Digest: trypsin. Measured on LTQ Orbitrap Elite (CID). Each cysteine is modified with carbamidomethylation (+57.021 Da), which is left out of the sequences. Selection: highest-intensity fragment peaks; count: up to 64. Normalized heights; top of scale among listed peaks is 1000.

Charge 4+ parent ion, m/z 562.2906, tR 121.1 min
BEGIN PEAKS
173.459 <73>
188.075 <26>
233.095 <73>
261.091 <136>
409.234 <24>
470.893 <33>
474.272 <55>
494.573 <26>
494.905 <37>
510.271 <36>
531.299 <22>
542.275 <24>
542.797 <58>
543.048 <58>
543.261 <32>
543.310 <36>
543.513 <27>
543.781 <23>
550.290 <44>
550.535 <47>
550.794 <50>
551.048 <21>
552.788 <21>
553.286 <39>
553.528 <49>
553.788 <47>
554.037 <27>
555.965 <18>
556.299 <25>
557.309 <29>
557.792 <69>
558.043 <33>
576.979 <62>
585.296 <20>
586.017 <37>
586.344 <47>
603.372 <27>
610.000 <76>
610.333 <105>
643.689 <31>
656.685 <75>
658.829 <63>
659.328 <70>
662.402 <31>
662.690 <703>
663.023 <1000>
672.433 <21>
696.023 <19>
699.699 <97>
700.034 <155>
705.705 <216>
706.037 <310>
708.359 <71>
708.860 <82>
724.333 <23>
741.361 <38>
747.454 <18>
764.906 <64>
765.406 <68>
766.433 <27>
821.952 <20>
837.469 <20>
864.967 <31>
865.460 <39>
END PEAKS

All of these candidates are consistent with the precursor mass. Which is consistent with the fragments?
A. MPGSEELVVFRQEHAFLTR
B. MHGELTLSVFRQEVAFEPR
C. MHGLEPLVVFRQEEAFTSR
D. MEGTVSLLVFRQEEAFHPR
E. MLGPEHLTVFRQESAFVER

D, that is, MEGTVSLLVFRQEEAFHPR.

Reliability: very high, 99%
Annotation: y3 at 409.234 | y4 at 556.299 | y9^2+ at 585.296 | y10^2+ at 658.829 | y11^2+ at 708.359 | y12^2+ at 764.906 | y12^3+ at 510.271 | y14^2+ at 864.967 | y14^3+ at 576.979 | y15^3+ at 610.000 | y16^3+ at 643.689 | y17^3+ at 662.690 | y18^3+ at 705.705 | b2 at 261.091 | a2 at 233.095 | parent-18^4+ at 557.792 | parent-18^4+ isotope at 558.043 | y15^3+ isotope at 610.333 | y10^2+ isotope at 659.328 | y17^3+ isotope at 663.023 | y18^3+ isotope at 706.037 | y11^2+ isotope at 708.860 | y12^2+ isotope at 765.406